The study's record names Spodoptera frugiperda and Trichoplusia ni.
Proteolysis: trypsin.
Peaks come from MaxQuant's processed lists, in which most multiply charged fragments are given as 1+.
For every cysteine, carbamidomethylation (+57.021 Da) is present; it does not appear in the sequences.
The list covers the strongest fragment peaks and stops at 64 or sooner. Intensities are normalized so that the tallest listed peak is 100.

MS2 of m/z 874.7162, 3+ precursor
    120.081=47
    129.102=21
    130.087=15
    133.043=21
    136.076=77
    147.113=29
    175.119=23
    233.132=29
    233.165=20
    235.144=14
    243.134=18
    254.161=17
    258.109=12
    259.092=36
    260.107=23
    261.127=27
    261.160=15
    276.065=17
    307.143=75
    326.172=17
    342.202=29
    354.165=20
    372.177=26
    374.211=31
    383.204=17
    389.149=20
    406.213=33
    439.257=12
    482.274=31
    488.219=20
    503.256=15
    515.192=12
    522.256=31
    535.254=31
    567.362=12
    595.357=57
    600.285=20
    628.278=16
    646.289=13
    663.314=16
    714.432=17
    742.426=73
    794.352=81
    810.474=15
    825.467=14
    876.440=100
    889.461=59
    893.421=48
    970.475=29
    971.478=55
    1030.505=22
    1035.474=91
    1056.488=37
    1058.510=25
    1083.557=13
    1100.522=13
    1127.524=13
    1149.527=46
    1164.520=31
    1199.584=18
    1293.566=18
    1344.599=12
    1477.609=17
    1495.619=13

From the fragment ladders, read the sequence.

The precursor ion at m/z 874.7162 carries charge 3+, so its neutral mass is 2621.127 Da.

The y ions, taken from the C-terminus, build up from water plus a proton (19.018):
y1 147.113: +128.095 = K
y2 307.143: +160.030 = C(+57.02)
y3 406.213: +99.070 = V
y4 535.254: +129.041 = E
y5 663.314: +128.060 = Q
y6 794.352: +131.038 = M
y7 893.421: +99.069 = V
y8 1056.488: +163.067 = Y
y9 1127.524: +71.036 = A
What remains between the final y ion and the whole peptide (MH+)? 1494.61 = a gap, left open

The b-ion series, read from the N-terminus, with a start of 1.007 (one proton):
b2 254.161: +253.154 = a gap that fits P + R (order open)
b3 383.204: +129.043 = E
b4 482.274: +99.070 = V
b5 595.357: +113.083 = L/I
b6 742.426: +147.069 = F
b7 889.461: +147.035 = M(+15.99)
b9 1164.520: +275.059 = a gap that fits C(+57.02) + D (order open)
b10 1293.566: +129.046 = E
b12 1495.619: +202.053 = a gap that fits D + S (order open)

So far the sequence reads <gap 253.154>EVLFM[+15.9949]<gap 275.059>E<gap 202.053>AYVMQEVCK, with masses in place of the unread parts. Read L as L or I.

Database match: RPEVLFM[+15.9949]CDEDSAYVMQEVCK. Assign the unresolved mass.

The gap of 253.154 is RP, calculated 253.154.
The gap of 275.059 is C[+57.0215]D, calculated 275.058.
The gap of 202.053 is DS, calculated 202.059.
The whole peptide comes to 2621.127 Da, against 2621.127 measured.

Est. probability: 0.99
Labelled peaks: 120.081 imm(F), 129.102 y1-H2O, 130.087 y1-NH3, 133.043 imm(C(cam)), 136.076 imm(Y), 147.113 y1, 233.165 internal LF-CO, 254.161 b2, 258.109 internal QE, 260.107 internal MQ, 261.160 internal LF, 276.065 internal CD, 307.143 y2, 326.172 internal PEV, 342.202 internal EVL, 383.204 b3, 389.149 internal MQE, 406.213 y3, 439.257 internal PEVL, 482.274 b4, 488.219 internal VMQE, 535.254 y4, 567.362 a5, 595.357 b5, 646.289 y5-NH3, 663.314 y5, 714.432 a6, 742.426 b6, 794.352 y6, 825.467 b7-CH4SO, 889.461 b7, 893.421 y7, 1056.488 y8, 1100.522 b9-CH4SO, 1127.524 y9, 1164.520 b9, 1293.566 b10, 1344.599 b11-CH4SO, 1477.609 b12-H2O, 1495.619 b12